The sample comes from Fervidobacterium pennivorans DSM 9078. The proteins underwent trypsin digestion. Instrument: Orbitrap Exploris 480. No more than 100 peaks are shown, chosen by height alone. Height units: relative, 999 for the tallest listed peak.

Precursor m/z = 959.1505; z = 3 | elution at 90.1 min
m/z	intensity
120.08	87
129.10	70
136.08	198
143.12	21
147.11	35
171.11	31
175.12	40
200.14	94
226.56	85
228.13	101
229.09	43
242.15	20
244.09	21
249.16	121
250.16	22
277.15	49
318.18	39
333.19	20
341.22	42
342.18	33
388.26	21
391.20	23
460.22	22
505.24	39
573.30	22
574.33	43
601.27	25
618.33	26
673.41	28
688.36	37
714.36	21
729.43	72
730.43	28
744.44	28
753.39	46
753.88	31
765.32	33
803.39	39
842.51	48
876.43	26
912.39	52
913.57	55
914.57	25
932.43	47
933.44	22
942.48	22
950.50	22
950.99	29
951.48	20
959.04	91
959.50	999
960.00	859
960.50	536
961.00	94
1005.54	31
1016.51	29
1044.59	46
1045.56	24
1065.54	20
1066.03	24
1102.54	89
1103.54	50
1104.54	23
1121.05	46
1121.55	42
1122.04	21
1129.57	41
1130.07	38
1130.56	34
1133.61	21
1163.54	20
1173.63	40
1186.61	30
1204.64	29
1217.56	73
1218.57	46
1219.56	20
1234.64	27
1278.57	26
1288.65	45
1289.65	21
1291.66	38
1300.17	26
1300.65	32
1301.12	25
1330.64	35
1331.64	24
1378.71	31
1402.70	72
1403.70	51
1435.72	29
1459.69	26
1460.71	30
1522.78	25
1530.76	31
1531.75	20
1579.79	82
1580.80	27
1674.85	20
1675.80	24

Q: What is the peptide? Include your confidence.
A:
1) YLNNIQVNELSKEIDGLEDNADQLK | near certain, 99%

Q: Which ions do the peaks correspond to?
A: y1+ at 147.11, y3+ at 388.26, y6+ at 688.36, y7+ at 803.39, y8+ at 932.43, y10+ at 1102.54, y11+ at 1217.56, y12+ at 1330.64, y13+ at 1459.69, y19++ at 1065.54, y20++ at 1129.57, b2+ at 277.15, b3+ at 391.20, b4+ at 505.24, b5+ at 618.33, b11+ at 1288.65, y1-H2O+ at 129.10, y20-NH3++ at 1121.05, b8-NH3+ at 942.48, a2+ at 249.16, internal-IQV at 341.22, internal-LNN at 342.18, immonium Y at 136.08, a2+ isotope at 250.16, y8+ isotope at 933.44, y10+ isotope at 1103.54, y10+ 2nd isotope at 1104.54, y20-NH3++ isotope at 1121.55, y20++ isotope at 1130.07, y11+ isotope at 1218.57, y11+ 2nd isotope at 1219.56, b11+ isotope at 1289.65, y12+ isotope at 1331.64

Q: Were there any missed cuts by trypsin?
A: 1 missed: after K12.

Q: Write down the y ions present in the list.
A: y1, y3, y6, y7, y8, y10, y11, y12, y13, y19 and y20.